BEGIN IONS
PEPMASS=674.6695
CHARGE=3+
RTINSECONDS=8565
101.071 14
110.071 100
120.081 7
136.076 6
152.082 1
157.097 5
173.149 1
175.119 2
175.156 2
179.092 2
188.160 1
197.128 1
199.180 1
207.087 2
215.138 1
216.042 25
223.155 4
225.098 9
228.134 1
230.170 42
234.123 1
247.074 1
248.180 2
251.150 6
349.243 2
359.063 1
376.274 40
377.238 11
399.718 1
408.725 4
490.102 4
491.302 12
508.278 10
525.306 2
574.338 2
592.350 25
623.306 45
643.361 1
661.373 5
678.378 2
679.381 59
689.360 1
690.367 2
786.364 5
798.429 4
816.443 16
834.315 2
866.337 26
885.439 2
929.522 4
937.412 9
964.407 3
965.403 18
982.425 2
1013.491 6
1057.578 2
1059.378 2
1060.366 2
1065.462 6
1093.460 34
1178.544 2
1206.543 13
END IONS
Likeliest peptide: [+229.1629]-FMDY[+79.9663]VQLHSTDK[+229.1629] (99%)
Precursor mass error: +6.5 ppm
Matched intensity: 92%
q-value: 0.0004
Protein: SH3 and multiple ankyrin repeat domains protein 3 (Shank3, Q4ACU6)
Species: Mus musculus
Precursor neutral mass: 2020.987 Da
Marked peaks:
m/z 101.071: imm. Q
m/z 110.071: imm. H
m/z 120.081: imm. F
m/z 136.076: imm. Y
m/z 207.087: int(HS-H2O)
m/z 216.042: imm. Y(ph)
m/z 223.155: int(LH-CO)
m/z 225.098: int(HS)
m/z 228.134: int(VQ)
m/z 230.170: cleaved tag
m/z 247.074: int(MD)
m/z 251.150: int(LH)
m/z 349.243: a1
m/z 359.063: int(DY[+79.9663])
m/z 376.274: y1
m/z 377.238: b1
m/z 399.718: y5-H2O 2+
m/z 408.725: y5 2+
m/z 490.102: int(MDY[+79.9663])
m/z 491.302: y2
m/z 508.278: b2
m/z 574.338: y3-H2O
m/z 592.350: y3
m/z 623.306: b3
m/z 661.373: y4-H2O
m/z 679.381: y4
m/z 798.429: y5-H2O
m/z 816.443: y5
m/z 866.337: b4
m/z 929.522: y6
m/z 937.412: a5
m/z 965.403: b5
m/z 1057.578: y7
m/z 1065.462: a6
m/z 1093.460: b6
m/z 1178.544: a7
m/z 1206.543: b7

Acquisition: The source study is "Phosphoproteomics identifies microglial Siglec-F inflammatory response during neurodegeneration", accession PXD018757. Material from Mus musculus was analysed. Conditions of this sample: method: TMT labelled, phosphopeptide enrichment, LC-MS/MS; extract: phosphotyrosine enrichment. Digestion enzyme: trypsin. MS2 fragmentation method: HCD.